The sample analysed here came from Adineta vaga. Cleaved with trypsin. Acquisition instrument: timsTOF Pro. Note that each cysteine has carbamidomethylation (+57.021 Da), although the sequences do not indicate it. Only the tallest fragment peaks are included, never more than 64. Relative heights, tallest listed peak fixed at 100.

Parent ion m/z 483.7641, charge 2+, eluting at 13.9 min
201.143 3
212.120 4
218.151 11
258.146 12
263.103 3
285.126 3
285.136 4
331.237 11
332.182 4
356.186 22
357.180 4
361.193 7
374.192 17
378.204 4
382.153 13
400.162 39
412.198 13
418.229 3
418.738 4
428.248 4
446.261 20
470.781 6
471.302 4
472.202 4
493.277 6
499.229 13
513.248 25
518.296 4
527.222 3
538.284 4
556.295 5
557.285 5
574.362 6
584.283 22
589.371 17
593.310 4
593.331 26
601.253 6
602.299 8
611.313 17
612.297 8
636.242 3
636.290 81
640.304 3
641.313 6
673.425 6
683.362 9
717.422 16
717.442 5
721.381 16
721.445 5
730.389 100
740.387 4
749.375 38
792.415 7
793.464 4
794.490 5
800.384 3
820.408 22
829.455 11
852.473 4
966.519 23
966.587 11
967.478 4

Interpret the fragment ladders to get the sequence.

Precursor at m/z 483.7641 and 2+, hence neutral mass 965.514 Da.

The y-ion series, read from the C-terminus, with a start of 19.018 (water plus a proton):
y2 218.151: +199.133 = a gap that may be A + K (this step gives no order)
y3 331.237: +113.086 = L/I
y4 446.261: +115.024 = D
y5 593.331: +147.070 = F
y6 730.389: +137.058 = H
y7 829.455: +99.066 = V
From the last y ion to the intact peptide (MH+): 137.07 = H

From a start of one proton (1.007), the b ions read from the N-terminal end:
b? 374.192: +373.185 = an unresolved gap
b? 636.290: +262.098 = a gap that may be D + F, or M + M (this step gives no order)
b? 749.375: +113.085 = L/I
b? 820.408: +71.033 = A
From the final b ion to the whole peptide (MH+ minus water): 128.10 = K

Matched peptide: HVHFDLAK. Calculated mass: 965.508 Da. Telling L from I takes more than these masses.

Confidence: 99%
Interpreted peaks:
- y6, 730.389
- b5, 636.290
- HFD internal, 400.162
- b6, 749.375
- y5, 593.331
- HFDL internal, 513.248
- p, 966.519
- b3-H2O, 356.186
- b7, 820.408
- y4, 446.261
- b3, 374.192
- a6, 721.381
- VHFD internal, 499.229
- y3, 331.237
- y7, 829.455
- y2, 218.151
- a7, 792.415
- HF internal, 285.136
- y4-H2O, 428.248
- y6-NH3 2+, 357.180
- FD internal, 263.103